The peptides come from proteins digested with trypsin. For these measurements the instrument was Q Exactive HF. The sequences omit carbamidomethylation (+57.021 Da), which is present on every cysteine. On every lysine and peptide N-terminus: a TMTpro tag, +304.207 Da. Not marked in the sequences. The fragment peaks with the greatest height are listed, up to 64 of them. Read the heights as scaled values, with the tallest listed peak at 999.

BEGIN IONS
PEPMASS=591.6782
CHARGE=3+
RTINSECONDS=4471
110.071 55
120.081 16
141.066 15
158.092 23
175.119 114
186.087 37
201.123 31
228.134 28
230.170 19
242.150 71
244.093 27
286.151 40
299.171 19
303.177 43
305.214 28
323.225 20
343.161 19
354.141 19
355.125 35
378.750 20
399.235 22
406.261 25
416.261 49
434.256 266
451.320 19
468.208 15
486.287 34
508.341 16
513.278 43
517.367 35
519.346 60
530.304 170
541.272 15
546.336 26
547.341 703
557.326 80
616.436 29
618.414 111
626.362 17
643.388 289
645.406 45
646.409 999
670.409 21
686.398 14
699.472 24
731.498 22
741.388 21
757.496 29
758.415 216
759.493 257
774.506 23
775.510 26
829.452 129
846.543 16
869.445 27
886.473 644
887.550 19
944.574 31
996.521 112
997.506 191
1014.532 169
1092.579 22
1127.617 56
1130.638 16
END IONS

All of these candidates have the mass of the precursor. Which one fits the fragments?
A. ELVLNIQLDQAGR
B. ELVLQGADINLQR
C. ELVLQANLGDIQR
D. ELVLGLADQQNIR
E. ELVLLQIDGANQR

Pick B, ELVLQGADINLQR. b and y ions matched: 8 for A, 17 for B, 11 for C, 8 for D and 8 for E.

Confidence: firm, 99%
Fragment assignments: 175.12 -> y1, 303.18 -> y2, 416.26 -> y3, 530.30 -> y4, 643.39 -> y5, 758.42 -> y6, 829.45 -> y7, 886.47 -> y8, 1014.53 -> y9, 1127.62 -> y10, 434.26 -> b1, 547.34 -> b2, 646.41 -> b3, 759.49 -> b4, 887.55 -> b5, 944.57 -> b6, 1130.64 -> b8, 158.09 -> y1-NH3, 286.15 -> y2-NH3, 399.24 -> y3-NH3, 513.28 -> y4-NH3, 626.36 -> y5-NH3, 741.39 -> y6-NH3, 869.45 -> y8-NH3, 996.52 -> y9-H2O, 997.51 -> y9-NH3, 406.26 -> a1, 519.35 -> a2, 618.41 -> a3, 731.50 -> a4, 186.09 -> internal-QG, 228.13 -> internal-IN, 242.15 -> internal-LQ, 244.09 -> internal-GAD, 299.17 -> internal-LQG, 343.16 -> internal-DIN, 305.21 -> intact tag